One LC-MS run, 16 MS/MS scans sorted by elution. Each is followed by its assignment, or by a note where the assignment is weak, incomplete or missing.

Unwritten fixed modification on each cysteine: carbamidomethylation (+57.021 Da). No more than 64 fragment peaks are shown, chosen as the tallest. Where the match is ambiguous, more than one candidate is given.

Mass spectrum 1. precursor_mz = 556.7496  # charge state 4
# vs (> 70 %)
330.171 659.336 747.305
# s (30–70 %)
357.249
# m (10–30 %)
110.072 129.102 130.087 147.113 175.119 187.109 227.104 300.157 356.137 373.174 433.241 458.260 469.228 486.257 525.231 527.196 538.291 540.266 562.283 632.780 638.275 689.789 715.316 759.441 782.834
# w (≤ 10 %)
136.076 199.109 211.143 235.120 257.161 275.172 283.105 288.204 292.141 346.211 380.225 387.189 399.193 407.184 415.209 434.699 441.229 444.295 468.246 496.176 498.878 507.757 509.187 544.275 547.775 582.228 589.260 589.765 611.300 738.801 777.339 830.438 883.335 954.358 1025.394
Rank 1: M(ox)AHIAAN(deam)GEHQSNDAPESAGAK at M+1 (probable)
Measured neutral mass: 2222.969 Da (M+1 peak)
Annotation: y1 = 147.11 | y3 = 275.17 | y4 = 346.21 | y5 = 433.24 | y6 = 562.28 | y7 = 659.34 | y7^2 = 330.17 | b3 = 356.14 | b4 = 469.23 | b5 = 540.27 | b6 = 611.30 | b10^2 = 525.23 | b11^2 = 589.26 | b12^2 = 632.78 | b13^2 = 689.79 | b14^2 = 747.31 | b15^2 = 782.83 | y1-H2O = 129.10 | y1-NH3 = 130.09 | y3-H2O = 257.16 | y6-H2O = 544.28 | b3-CH4SO = 292.14 | b14-NH3^2 = 738.80 | a4 = 441.23 | int PE-CO = 199.11 | int PE = 227.10 | immonium H = 110.07 | b11^2 isotope = 589.77

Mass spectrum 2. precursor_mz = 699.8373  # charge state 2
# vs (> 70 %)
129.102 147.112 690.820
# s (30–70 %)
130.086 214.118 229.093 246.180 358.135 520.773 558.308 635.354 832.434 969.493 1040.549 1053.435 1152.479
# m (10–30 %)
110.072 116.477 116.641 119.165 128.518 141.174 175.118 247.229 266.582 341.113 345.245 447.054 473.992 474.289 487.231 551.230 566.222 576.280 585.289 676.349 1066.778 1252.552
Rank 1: NNEAHGVSDEVVK at M+1 (secure)
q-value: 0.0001
Measured neutral mass: 1397.660 Da (M+1 peak)
Annotation: y1 = 147.11 | y2 = 246.18 | y3 = 345.25 | y4 = 474.29 | y6 = 676.35 | y8 = 832.43 | y9 = 969.49 | y10 = 1040.55 | y10^2 = 520.77 | y11^2 = 585.29 | b2 = 229.09 | b3 = 358.14 | b5 = 566.22 | b10 = 1053.44 | b11 = 1152.48 | y1-H2O = 129.10 | y1-NH3 = 130.09 | y11-H2O^2 = 576.28 | b3-NH3 = 341.11 | precursor-NH3^2 = 690.82 | immonium H = 110.07

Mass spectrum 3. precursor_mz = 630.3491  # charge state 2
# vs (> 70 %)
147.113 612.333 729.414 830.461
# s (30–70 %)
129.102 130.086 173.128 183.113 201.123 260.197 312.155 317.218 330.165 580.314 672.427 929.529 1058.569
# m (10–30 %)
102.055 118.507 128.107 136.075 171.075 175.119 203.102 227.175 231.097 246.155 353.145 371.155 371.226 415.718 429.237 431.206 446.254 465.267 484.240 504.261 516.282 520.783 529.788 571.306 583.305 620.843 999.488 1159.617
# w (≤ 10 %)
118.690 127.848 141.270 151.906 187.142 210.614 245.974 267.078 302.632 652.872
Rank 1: VTEVTPKDELK at M+1 (secure)
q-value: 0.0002
Measured neutral mass: 1258.684 Da (M+1 peak)
Annotation: y1 = 147.11 | y2 = 260.20 | y4 = 504.26 | y6 = 729.41 | y7 = 830.46 | y8 = 929.53 | y8^2 = 465.27 | y9 = 1058.57 | y9^2 = 529.79 | y10 = 1159.62 | y10^2 = 580.31 | b2 = 201.12 | b3 = 330.17 | b4 = 429.24 | y1-H2O = 129.10 | y1-NH3 = 130.09 | y3-H2O = 371.23 | y9-H2O^2 = 520.78 | y10-H2O^2 = 571.31 | b2-H2O = 183.11 | b3-H2O = 312.16 | a2 = 173.13 | precursor-H2O^2 = 620.84 | int TE-CO = 203.10 | int TE = 231.10 | int PKDEL = 583.31 | immonium E = 102.06

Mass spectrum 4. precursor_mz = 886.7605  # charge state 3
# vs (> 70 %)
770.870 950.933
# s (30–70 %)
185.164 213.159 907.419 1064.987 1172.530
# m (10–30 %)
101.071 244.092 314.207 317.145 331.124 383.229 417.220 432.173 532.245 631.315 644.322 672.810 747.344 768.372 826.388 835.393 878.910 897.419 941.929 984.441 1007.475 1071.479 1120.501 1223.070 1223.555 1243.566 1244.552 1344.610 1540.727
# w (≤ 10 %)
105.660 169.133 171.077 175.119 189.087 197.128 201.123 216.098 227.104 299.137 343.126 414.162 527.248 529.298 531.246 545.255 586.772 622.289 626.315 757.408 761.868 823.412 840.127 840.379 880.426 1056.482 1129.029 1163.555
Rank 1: LVTSQDLSGSEPVTATSSEHVDNQR at M+1 (secure)
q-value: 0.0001
Measured neutral mass: 2657.260 Da (M+1 peak)
Annotation: y1 = 175.12 | y3 = 417.22 | y4 = 532.25 | y5 = 631.32 | y6 = 768.37 | y7 = 897.42 | y8 = 984.44 | y9 = 1071.48 | y10 = 1172.53 | y10^2 = 586.77 | y11 = 1243.57 | y11^2 = 622.29 | y12 = 1344.61 | y12^2 = 672.81 | y14 = 1540.73 | y14^2 = 770.87 | y15^2 = 835.39 | y16^2 = 878.91 | y17^2 = 907.42 | y18^2 = 950.93 | y19^2 = 1007.48 | y20^2 = 1064.99 | y21^2 = 1129.03 | y23^2 = 1223.07 | b2 = 213.16 | b3 = 314.21 | b5 = 529.30 | b6 = 644.32 | b7 = 757.41 | y14-H2O^2 = 761.87 | y15-H2O^2 = 826.39 | y18-H2O^2 = 941.93 | y20-NH3^2 = 1056.48 | y21-NH3^2 = 1120.50 | b4-H2O = 383.23 | b6-H2O = 626.32 | a2 = 185.16 | precursor-H2O^3 = 880.43 | int PV-CO = 169.13 | int TS-H2O = 171.08 | int TS = 189.09 | int PV = 197.13 | int VT = 201.12 | int SQ = 216.10 | int EP = 227.10 | int QD = 244.09 | int TSQ-H2O = 299.14 | int TSQ = 317.15 | int SQD = 331.12 | int TSQD = 432.17 | immonium Q = 101.07

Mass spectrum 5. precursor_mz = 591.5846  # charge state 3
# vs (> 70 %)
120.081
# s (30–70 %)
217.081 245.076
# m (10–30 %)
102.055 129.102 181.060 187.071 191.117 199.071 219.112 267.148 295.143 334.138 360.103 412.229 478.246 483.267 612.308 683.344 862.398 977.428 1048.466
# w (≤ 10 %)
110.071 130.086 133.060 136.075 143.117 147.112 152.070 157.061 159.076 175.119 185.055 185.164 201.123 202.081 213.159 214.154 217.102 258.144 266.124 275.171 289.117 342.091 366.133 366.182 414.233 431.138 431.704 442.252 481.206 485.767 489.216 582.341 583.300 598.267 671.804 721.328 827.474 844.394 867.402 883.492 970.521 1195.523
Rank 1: none found
Measured neutral mass: 1771.732 Da

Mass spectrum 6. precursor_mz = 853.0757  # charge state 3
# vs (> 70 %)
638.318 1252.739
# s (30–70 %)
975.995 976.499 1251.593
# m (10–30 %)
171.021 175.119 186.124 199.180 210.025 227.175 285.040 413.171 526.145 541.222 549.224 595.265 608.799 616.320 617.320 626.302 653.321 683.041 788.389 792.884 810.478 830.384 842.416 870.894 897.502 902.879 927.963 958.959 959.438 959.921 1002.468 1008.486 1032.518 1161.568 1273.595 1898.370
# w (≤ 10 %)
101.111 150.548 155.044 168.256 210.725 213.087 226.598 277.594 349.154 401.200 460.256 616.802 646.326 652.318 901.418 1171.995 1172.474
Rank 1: APDEGAVGSSTPTIAEATASAHQTMR at M+1 (probable)
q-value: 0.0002
Measured neutral mass: 2556.205 Da (M+1 peak)
Annotation: y1 = 175.12 | y7 = 830.38 | y8 = 901.42 | y9 = 1002.47 | y12 = 1273.60 | y15^2 = 792.88 | y19^2 = 958.96 | y20^2 = 1008.49 | b4 = 413.17 | b6 = 541.22

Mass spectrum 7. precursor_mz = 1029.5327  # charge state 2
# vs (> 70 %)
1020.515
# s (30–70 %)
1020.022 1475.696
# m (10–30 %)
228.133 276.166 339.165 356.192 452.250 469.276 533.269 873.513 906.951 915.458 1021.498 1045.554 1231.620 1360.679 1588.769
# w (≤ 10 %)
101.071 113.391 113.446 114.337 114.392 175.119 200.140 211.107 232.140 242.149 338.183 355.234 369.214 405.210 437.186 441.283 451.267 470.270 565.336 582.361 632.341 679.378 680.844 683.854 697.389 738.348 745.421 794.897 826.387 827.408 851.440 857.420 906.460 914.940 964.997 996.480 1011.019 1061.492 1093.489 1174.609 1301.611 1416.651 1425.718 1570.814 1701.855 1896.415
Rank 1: QVQLIDEGEGDKIVQETR at M+1 (secure)
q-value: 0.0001
Measured neutral mass: 2057.051 Da (M+1 peak)
Annotation: y1 = 175.12 | y2 = 276.17 | y3 = 405.21 | y4 = 533.27 | y5 = 632.34 | y6 = 745.42 | y7 = 873.51 | y9 = 1045.55 | y10 = 1174.61 | y11 = 1231.62 | y12 = 1360.68 | y12^2 = 680.84 | y13 = 1475.70 | y13^2 = 738.35 | y14 = 1588.77 | y14^2 = 794.90 | y15 = 1701.86 | y15^2 = 851.44 | y16^2 = 915.46 | y17^2 = 965.00 | b2 = 228.13 | b3 = 356.19 | b4 = 469.28 | b5 = 582.36 | b6 = 697.39 | b13 = 1425.72 | y16-H2O^2 = 906.46 | y16-NH3^2 = 906.95 | b2-NH3 = 211.11 | b3-H2O = 338.18 | b3-NH3 = 339.17 | b4-H2O = 451.27 | b4-NH3 = 452.25 | b5-NH3 = 565.34 | b6-H2O = 679.38 | a1 = 101.07 | a2 = 200.14 | a4 = 441.28 | precursor-H2O^2 = 1020.02 | precursor-NH3^2 = 1020.52 | int QL = 242.15 | int QLI = 355.23

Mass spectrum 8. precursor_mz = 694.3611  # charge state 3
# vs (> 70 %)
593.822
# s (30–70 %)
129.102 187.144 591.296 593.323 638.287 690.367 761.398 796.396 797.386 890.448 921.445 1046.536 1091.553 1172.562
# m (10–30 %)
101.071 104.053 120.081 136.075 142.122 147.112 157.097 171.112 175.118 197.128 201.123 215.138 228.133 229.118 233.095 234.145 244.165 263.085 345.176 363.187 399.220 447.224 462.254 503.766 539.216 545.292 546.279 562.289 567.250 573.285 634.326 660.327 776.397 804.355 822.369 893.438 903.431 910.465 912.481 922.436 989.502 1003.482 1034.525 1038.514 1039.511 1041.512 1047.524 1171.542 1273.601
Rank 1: VSDQHAPSVIGVEAVEVESK at M+1 (secure)
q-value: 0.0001
Measured neutral mass: 2080.061 Da (M+1 peak)
Annotation: y1 = 147.11 | y2 = 234.15 | y3 = 363.19 | y4 = 462.25 | y5 = 591.30 | y6 = 690.37 | y7 = 761.40 | y8 = 890.45 | y9 = 989.50 | y10 = 1046.54 | b5 = 567.25 | b6 = 638.29 | b8 = 822.37 | b9 = 921.45 | b10 = 1034.53 | b11 = 1091.55 | b11^2 = 546.28 | b13^2 = 660.33 | y1-H2O = 129.10 | y3-H2O = 345.18 | y5-H2O = 573.29 | b8-H2O = 804.36 | b9-H2O = 903.43 | int IGVE = 399.22 | immonium Q = 101.07

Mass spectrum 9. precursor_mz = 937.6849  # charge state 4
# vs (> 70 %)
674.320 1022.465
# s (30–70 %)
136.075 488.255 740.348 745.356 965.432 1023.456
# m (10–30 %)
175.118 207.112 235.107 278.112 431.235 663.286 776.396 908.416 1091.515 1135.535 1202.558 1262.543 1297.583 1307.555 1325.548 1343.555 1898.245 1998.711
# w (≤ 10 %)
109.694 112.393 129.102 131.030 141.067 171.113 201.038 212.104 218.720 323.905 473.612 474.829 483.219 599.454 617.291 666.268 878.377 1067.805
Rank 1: SFSSQESPYGSSVPNAKPSEAGTGTSALGGYAGEGGAQR at M+1 (probable)
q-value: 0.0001
Measured neutral mass: 3746.710 Da (M+1 peak)
Annotation: y1 = 175.12 | y4 = 431.24 | y5 = 488.26 | y6 = 617.29 | y7 = 674.32 | y8 = 745.36 | y9 = 908.42 | y10 = 965.43 | y10^2 = 483.22 | y11 = 1022.47 | y12 = 1135.54 | y26^2 = 1202.56 | b2 = 235.11 | b6 = 666.27 | b13 = 1343.56 | b13-H2O = 1325.55 | b26-NH3^2 = 1262.54 | b27-H2O^2 = 1297.58 | a2 = 207.11 | int LG = 171.11 | int PN = 212.10 | int GGY = 278.11 | immonium Y = 136.08

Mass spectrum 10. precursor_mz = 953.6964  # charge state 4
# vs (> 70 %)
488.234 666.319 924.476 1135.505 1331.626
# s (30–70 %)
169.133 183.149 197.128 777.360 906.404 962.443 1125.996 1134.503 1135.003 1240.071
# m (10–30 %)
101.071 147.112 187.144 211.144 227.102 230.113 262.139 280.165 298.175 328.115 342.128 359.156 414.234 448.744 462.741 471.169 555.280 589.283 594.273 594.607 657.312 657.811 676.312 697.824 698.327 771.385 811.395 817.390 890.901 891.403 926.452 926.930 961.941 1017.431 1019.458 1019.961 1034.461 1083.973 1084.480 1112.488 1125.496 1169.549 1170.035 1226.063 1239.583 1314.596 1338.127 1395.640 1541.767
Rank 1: HDKETSLLPEDEPAAM(ox)AADETPLPVTQETSTPEDK at M+3 (secure)
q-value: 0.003
Measured neutral mass: 3810.756 Da (M+3 peak)
Annotation: y1 = 147.11 | y2 = 262.14 | y4 = 488.23 | y5 = 589.28 | y6 = 676.31 | y7 = 777.36 | y8 = 906.40 | y9 = 1034.46 | y10 = 1135.51 | y12 = 1331.63 | y12^2 = 666.32 | y14 = 1541.77 | y14^2 = 771.39 | b7 = 811.40 | b8 = 924.48 | b8^2 = 462.74 | b12^2 = 697.82 | b15^2 = 817.39 | b16^2 = 890.90 | b16^3 = 594.27 | b18^2 = 961.94 | b19^2 = 1019.46 | b20^2 = 1083.97 | b21^2 = 1134.50 | y9-NH3 = 1017.43 | y12-NH3 = 1314.60 | y12-H2O^2 = 657.31 | y12-NH3^2 = 657.81 | b21-H2O^2 = 1125.50 | b21-NH3^2 = 1126.00 | int PV-CO = 169.13 | int LP-CO = 183.15 | int PV = 197.13 | int LP = 211.14 | int PE = 227.10 | int TQ = 230.11 | int PVT-H2O = 280.17 | int PVT = 298.18 | int PED = 342.13 | int TQE = 359.16 | int PEDE = 471.17 | int PVTQE = 555.28 | immonium Q = 101.07 | b16^3 isotope = 594.61 | b12^2 isotope = 698.33 | b16^2 isotope = 891.40 | b18^2 isotope = 962.44 | b19^2 isotope = 1019.96 | b20^2 isotope = 1084.48 | b21^2 isotope = 1135.00

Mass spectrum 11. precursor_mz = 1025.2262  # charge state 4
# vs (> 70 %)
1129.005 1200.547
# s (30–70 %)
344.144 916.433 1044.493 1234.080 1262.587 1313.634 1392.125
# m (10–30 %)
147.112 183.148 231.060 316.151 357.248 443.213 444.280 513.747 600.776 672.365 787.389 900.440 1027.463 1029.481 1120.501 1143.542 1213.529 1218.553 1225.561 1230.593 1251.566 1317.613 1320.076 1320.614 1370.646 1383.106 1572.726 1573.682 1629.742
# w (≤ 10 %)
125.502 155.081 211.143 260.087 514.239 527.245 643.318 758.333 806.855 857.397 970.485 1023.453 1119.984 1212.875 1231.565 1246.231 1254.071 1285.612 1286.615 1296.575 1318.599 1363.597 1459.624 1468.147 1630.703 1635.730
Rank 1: DDIVSDRVENGIGSDGPLPNSGHENGFSSVQEDNNSPIK at M+2 (secure)
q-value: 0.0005
Measured neutral mass: 4096.876 Da (M+2 peak)
Annotation: y1 = 147.11 | y3 = 357.25 | y4 = 444.28 | y6 = 672.37 | y7 = 787.39 | y8 = 916.43 | y9 = 1044.49 | y11 = 1230.59 | y12 = 1317.61 | y19^2 = 1023.45 | y21^2 = 1129.01 | y23^2 = 1234.08 | y24^2 = 1262.59 | y26^2 = 1363.60 | y27^2 = 1392.13 | y35^3 = 1218.55 | y36^3 = 1251.57 | b2 = 231.06 | b3 = 344.14 | b4 = 443.21 | b8 = 900.44 | b9 = 1029.48 | b11 = 1200.55 | b11^2 = 600.78 | b12 = 1313.63 | b13 = 1370.65 | b15 = 1572.73 | b16 = 1629.74 | y9-NH3 = 1027.46 | y9-H2O^2 = 513.75 | y9-NH3^2 = 514.24 | y21-H2O^2 = 1119.98 | y21-NH3^2 = 1120.50 | y23-NH3^2 = 1225.56 | y24-NH3^2 = 1254.07 | y27-H2O^2 = 1383.11 | b16-NH3^2 = 806.86 | b29-H2O^2 = 1468.15 | a3 = 316.15 | int GP = 155.08 | int PL-CO = 183.15 | int PL = 211.14 | int GSD = 260.09

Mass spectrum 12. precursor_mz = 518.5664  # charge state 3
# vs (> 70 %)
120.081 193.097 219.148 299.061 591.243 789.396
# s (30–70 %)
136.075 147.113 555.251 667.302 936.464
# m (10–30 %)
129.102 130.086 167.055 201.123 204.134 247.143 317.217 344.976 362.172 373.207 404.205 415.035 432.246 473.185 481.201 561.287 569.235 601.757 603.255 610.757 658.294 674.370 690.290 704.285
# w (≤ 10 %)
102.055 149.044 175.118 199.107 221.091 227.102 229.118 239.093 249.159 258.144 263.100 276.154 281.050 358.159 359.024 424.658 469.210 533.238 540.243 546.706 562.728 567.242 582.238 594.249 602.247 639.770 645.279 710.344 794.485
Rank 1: GYISPYFVTDPEK, carrying a calcium ion in place of two protons (+37.947 Da) at an undetermined site (probable)
Measured neutral mass: 1552.677 Da
Annotation: y1 = 147.11 | y2 = 276.15 | y3 = 373.21 | y9^2 = 567.24 | y10^2 = 610.76 | y11^2 = 667.30 | b2 = 221.09 | y1-H2O = 129.10 | y1-NH3 = 130.09 | y2-H2O = 258.14 | y10-H2O^2 = 601.76 | y10-NH3^2 = 602.25 | y11-H2O^2 = 658.29 | a2 = 193.10 | immonium E = 102.06 | immonium F = 120.08 | immonium Y = 136.08

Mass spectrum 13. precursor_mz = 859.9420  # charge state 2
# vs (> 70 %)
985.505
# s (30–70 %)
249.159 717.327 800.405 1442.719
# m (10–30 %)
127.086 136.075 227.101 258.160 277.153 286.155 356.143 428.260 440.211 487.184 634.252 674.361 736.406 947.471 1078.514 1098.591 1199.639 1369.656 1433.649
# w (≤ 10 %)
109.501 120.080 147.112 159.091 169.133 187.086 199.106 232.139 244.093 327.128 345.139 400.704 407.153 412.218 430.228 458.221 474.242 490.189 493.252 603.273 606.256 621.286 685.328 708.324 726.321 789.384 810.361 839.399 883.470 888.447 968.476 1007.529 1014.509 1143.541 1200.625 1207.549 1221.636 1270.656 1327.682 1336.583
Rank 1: YIN(deam)GATLPVDGGNWIK (secure)
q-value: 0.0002
Measured neutral mass: 1717.869 Da
Annotation: y1 = 147.11 | y6 = 674.36 | y7 = 789.38 | y8 = 888.45 | y9 = 985.51 | y9^2 = 493.25 | y10 = 1098.59 | y11 = 1199.64 | y12 = 1270.66 | y13 = 1327.68 | y14 = 1442.72 | b2 = 277.15 | b6 = 621.29 | y3-H2O = 428.26 | y9-NH3 = 968.48 | b6-H2O = 603.27 | b7-NH3 = 717.33 | a2 = 249.16 | int N(deam)GA = 244.09 | int N(deam)GAT = 345.14 | immonium Y = 136.08 | immonium W = 159.09

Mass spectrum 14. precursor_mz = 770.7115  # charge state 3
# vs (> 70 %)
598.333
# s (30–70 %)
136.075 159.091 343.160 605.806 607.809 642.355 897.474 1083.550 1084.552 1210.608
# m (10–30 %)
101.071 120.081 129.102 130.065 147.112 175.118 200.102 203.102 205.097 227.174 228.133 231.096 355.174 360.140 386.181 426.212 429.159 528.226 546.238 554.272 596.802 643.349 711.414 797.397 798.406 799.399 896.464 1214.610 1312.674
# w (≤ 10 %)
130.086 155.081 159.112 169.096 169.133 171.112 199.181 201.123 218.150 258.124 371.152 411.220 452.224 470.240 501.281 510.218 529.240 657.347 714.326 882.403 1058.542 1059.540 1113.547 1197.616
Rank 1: TEESVPAWAQPGTDELPPWAK at M+1 (secure)
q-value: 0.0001
Measured neutral mass: 2309.113 Da (M+1 peak)
Annotation: y1 = 147.11 | y2 = 218.15 | y4 = 501.28 | y5 = 598.33 | y6 = 711.41 | y10 = 1113.55 | y11 = 1210.61 | y11^2 = 605.81 | b2 = 231.10 | b3 = 360.14 | b5 = 546.24 | b7 = 714.33 | y1-H2O = 129.10 | y1-NH3 = 130.09 | y2-NH3 = 201.12 | y11-H2O^2 = 596.80 | b4-H2O = 429.16 | b5-H2O = 528.23 | b8-H2O = 882.40 | a2 = 203.10 | int PG = 155.08 | int PA = 169.10 | int AQ = 200.10 | int AW = 258.12 | int PAW = 355.17 | int PGTD = 371.15 | int WAQ = 386.18 | int PAWA = 426.21 | int PPWA = 452.22 | int PAWAQ = 554.27 | immonium Q = 101.07 | immonium W = 159.09

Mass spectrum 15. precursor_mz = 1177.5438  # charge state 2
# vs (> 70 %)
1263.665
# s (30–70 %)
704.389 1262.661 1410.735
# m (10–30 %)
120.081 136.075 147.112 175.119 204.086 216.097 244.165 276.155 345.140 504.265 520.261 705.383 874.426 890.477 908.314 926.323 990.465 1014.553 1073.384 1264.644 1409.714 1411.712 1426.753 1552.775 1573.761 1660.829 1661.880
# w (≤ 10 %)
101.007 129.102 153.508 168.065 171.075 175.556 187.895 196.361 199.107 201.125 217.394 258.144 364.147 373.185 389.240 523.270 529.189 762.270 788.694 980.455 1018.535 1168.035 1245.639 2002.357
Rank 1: TNESNM(ox)SYFPFQSVSLDIEK at M+2 (secure)
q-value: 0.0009
Measured neutral mass: 2353.073 Da (M+2 peak)
Annotation: y1 = 147.11 | y2 = 276.16 | y3 = 389.24 | y4 = 504.27 | y6 = 704.39 | y8 = 890.48 | y9 = 1018.54 | y11 = 1262.66 | y12 = 1409.71 | b2 = 216.10 | b3 = 345.14 | y1-H2O = 129.10 | y2-H2O = 258.14 | y11-NH3 = 1245.64 | b5-NH3 = 529.19 | b7-H2O = 762.27 | b8-NH3 = 926.32 | b9-NH3 = 1073.38 | precursor-NH3^2 = 1168.04 | int SL = 201.13 | int PFQ = 373.19 | immonium F = 120.08 | immonium Y = 136.08 | y11 isotope = 1263.67

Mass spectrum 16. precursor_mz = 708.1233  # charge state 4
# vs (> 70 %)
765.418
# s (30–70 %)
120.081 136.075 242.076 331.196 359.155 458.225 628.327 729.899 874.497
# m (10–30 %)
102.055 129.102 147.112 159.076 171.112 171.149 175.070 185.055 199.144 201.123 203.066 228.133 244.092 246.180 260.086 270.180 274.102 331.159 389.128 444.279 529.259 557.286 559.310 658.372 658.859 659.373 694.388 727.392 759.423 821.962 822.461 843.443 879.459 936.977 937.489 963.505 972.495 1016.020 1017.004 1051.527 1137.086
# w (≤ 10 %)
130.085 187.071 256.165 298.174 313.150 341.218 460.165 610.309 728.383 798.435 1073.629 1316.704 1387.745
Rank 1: DSGVVVAVASADDIAAANEAKPGFLDVVK at M+1 (secure)
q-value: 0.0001
Measured neutral mass: 2828.464 Da (M+1 peak)
Annotation: y1 = 147.11 | y2 = 246.18 | y8 = 874.50 | y10 = 1073.63 | y12 = 1316.70 | y12^2 = 658.86 | y13 = 1387.75 | y13^2 = 694.39 | y14^2 = 729.90 | y15^2 = 765.42 | y16^2 = 821.96 | y17^2 = 879.46 | y18^2 = 936.98 | y19^2 = 972.50 | y20^2 = 1016.02 | y21^2 = 1051.53 | b2 = 203.07 | b3 = 260.09 | b4 = 359.16 | b5 = 458.23 | b6 = 557.29 | b7 = 628.33 | b8 = 727.39 | b9 = 798.44 | y1-H2O = 129.10 | y1-NH3 = 130.09 | y7-H2O = 759.42 | y19-H2O^2 = 963.51 | b2-H2O = 185.06 | b3-H2O = 242.08 | b7-H2O = 610.31 | a2 = 175.07 | a4 = 331.16 | int AS = 159.08 | int VA = 171.11 | int VV-CO = 171.15 | int AD = 187.07 | int VV = 199.14 | int NE = 244.09 | int GVV = 256.17 | int VVA = 270.18 | int SAD = 274.10 | int VAVA = 341.22 | int SADD = 389.13 | immonium E = 102.06 | immonium F = 120.08 | y16^2 isotope = 822.46

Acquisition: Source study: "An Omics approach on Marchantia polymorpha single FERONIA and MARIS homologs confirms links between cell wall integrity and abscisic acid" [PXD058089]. Sample from Marchantia polymorpha. The sample: run type: fraction series; material: thallus with rhizoids; pooled conditions: Tak-1, Tak-2, Mpfer-1, Mpmri-1; extract: strong cation exchange fractionation; fraction: SCX fraction 6. The proteins were cleaved with trypsin. Run on Q Exactive Plus, fragmented with HCD.